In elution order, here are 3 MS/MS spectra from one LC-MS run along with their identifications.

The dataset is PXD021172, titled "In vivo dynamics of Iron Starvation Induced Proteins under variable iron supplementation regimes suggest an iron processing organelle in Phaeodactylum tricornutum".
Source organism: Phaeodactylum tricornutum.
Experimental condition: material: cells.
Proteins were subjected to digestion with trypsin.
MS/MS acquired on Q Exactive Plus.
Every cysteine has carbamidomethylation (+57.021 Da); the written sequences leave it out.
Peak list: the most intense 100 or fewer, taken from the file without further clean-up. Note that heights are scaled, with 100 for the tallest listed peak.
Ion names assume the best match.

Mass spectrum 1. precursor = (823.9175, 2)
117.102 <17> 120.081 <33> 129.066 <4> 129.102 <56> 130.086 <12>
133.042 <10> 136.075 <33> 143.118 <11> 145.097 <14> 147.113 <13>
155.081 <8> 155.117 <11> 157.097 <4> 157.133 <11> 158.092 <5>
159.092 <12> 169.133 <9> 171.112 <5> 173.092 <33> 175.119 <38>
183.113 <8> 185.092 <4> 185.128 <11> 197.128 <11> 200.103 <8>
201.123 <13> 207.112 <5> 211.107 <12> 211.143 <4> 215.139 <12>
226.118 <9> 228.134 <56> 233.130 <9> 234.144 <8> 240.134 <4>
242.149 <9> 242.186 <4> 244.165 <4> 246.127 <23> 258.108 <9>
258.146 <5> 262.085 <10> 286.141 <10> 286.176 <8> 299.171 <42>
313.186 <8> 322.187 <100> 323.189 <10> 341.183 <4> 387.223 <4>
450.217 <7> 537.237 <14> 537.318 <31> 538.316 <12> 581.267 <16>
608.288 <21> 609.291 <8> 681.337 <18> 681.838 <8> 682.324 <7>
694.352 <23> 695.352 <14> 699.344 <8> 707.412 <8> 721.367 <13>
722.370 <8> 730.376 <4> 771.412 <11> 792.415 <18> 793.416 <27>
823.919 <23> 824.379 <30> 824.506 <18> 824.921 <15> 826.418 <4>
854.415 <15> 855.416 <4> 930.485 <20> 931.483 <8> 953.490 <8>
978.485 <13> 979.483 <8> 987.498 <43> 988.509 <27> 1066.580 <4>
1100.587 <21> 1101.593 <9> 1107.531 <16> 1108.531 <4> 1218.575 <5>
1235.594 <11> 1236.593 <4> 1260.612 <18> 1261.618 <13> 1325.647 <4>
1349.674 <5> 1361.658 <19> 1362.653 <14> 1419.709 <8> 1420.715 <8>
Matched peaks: 120.081 is imm(F), 133.042 is imm(C(cam)), 145.097 is a2, 155.081 is b2-H2O, 158.092 is y1-NH3, 173.092 is b2, 175.119 is y1, 240.134 is int(LGS-H2O), 258.146 is int(LGS), 286.176 is b3, 322.187 is y2, 323.189 is y2 13C, 387.223 is b4, 581.267 is y5, 681.337 is y12++, 681.838 is y12++ 13C, 694.352 is y6, 695.352 is y6 13C, 699.344 is b7-H2O, 793.416 is y7, 823.919 is precursor++, 826.418 is a8, 854.415 is b8, 855.416 is b8 13C, 930.485 is y8, 931.483 is y8 13C, 953.490 is b9, 987.498 is y9, 988.509 is y9 13C, 1066.580 is b10, 1100.587 is y10, 1101.593 is y10 13C, 1260.612 is y11, 1261.618 is y11 13C, 1325.647 is b13, 1361.658 is y12, 1362.653 is y12 13C
Sequences that fit: {"TAITCLGHVLGSDFR": "99%"}
Theoretical neutral mass: 1645.8246 Da | Matched intensity: 45%

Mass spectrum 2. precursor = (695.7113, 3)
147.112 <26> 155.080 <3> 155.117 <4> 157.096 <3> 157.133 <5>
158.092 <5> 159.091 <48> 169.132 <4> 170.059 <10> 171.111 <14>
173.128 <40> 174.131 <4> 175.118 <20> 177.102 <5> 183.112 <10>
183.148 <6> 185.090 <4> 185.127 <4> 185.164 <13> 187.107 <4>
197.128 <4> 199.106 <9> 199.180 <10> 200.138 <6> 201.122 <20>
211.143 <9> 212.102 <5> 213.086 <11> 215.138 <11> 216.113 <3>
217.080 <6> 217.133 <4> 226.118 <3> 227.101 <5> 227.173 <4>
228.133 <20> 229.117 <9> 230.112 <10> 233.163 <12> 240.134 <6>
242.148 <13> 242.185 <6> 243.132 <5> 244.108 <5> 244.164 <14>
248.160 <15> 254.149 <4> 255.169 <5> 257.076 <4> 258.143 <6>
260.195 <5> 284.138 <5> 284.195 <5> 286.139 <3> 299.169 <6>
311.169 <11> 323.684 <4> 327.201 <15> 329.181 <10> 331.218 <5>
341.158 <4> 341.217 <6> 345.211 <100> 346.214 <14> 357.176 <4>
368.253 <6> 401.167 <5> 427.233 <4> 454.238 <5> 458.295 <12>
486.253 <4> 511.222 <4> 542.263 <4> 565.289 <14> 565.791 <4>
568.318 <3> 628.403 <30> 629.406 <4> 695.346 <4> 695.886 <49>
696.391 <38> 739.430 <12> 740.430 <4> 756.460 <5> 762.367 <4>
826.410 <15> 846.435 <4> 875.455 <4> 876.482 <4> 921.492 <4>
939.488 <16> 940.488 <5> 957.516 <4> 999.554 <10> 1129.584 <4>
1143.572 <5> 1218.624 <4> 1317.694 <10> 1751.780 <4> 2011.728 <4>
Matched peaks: 147.112 is y1, 159.091 is imm(W), 242.185 is b2, 248.160 is y2, 284.195 is int(GII), 299.169 is int(QGI), 327.201 is y3-H2O, 341.158 is int(PWG), 345.211 is y3, 346.214 is y3 13C, 458.295 is y4, 486.253 is b4, 565.289 is b5-H2O, 628.403 is y6, 629.406 is y6 13C, 739.430 is y7-NH3, 740.430 is y7-NH3 13C, 756.460 is y7, 826.410 is b7, 939.488 is b8, 940.488 is b8 13C, 999.554 is y9, 1143.572 is b10
Sequences that fit: {"LKDEPWGLFGWQGIIPTK": "99%"}
Theoretical neutral mass: 2084.1095 Da | Matched intensity: 38%

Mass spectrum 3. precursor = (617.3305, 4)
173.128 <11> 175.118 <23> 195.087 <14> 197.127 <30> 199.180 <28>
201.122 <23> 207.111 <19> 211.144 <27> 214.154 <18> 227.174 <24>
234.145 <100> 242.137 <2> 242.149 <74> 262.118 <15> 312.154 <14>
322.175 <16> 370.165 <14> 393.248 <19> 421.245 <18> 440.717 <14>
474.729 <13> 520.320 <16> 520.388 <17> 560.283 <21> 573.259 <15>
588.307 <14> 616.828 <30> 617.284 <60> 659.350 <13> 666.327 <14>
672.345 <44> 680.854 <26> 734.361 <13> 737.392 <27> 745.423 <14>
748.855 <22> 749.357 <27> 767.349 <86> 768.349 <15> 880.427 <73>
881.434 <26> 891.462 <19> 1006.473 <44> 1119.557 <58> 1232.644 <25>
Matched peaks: 195.087 is b2, 199.180 is int(LL-CO), 214.154 is int(LQ-CO), 227.174 is int(LL), 234.145 is y2, 242.149 is int(LQ), 262.118 is int(FN), 312.154 is int(PDV), 440.717 is b8++, 560.283 is y10++, 672.345 is y12-NH3++, 680.854 is y12++, 737.392 is y13++, 767.349 is b7, 768.349 is b7 13C, 880.427 is b8, 881.434 is b8 13C, 1006.473 is y9, 1119.557 is y10, 1232.644 is y11
Sequences that fit: {"GHPDVFNLLLQILDDGRLTDSK": "90%"}
Theoretical neutral mass: 2465.2914 Da | Matched intensity: 60%